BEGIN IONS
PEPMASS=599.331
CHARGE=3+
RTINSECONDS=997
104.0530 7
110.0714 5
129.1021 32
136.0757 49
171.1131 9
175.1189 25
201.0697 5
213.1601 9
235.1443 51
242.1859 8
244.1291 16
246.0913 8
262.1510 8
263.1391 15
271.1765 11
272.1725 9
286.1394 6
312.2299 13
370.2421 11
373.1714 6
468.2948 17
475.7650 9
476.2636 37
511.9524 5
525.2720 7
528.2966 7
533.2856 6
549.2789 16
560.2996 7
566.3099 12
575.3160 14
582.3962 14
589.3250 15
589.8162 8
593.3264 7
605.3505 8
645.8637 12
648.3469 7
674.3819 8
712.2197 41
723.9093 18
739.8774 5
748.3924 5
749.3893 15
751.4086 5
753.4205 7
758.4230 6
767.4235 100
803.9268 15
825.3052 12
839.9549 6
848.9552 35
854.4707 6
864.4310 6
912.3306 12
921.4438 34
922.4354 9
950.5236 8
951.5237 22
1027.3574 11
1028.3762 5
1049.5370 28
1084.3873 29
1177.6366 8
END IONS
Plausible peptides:
1. VYSGVLKKGDTVYNPR (99%)
PTMs: none
Cleavages seen: 13 of 15
From protein: Elongation factor G (fusA, B2UMU2)
Protein positions: 353-368
Taxon: Akkermansia muciniphila
Neutral mass: 1794.971 Da
Residues the ladder does not order: G4-V5, Y13-N14
Matched peaks: 767.4235 y14 2+, 235.1443 a2, 136.0757 immonium Y, 848.9552 y15 2+, 921.4438 y8, 1049.5370 y9, 175.1189 y1, 723.9093 y13 2+, 549.2789 y4, 244.1291 int. SGV, 749.3893 y6, 263.1391 b2, 589.3250 y10 2+, 645.8637 y11 2+, 566.3099 b11-NH3 2+, 213.1601 int. VL, 272.1725 y2, 242.1859 int. LK, 1177.6366 y10, 593.3264 parent-H2O 3+, 648.3469 y5, 525.2720 y9 2+, 373.1714 int. GDTV, 864.4310 y7, 758.4230 y14-H2O 2+, 839.9549 y15-H2O 2+, 511.9524 y14 3+

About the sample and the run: Species of origin: Akkermansia muciniphila ATCC BAA-835. Conditions of this sample: strain: MucT (ATCC BAA-835); material: cells; medium: basal medium; treatment: vehicle control; time: 21 h. Digestion of the proteins employed trypsin. The spectra come from Orbitrap Exploris 480, and fragmentation was by HCD.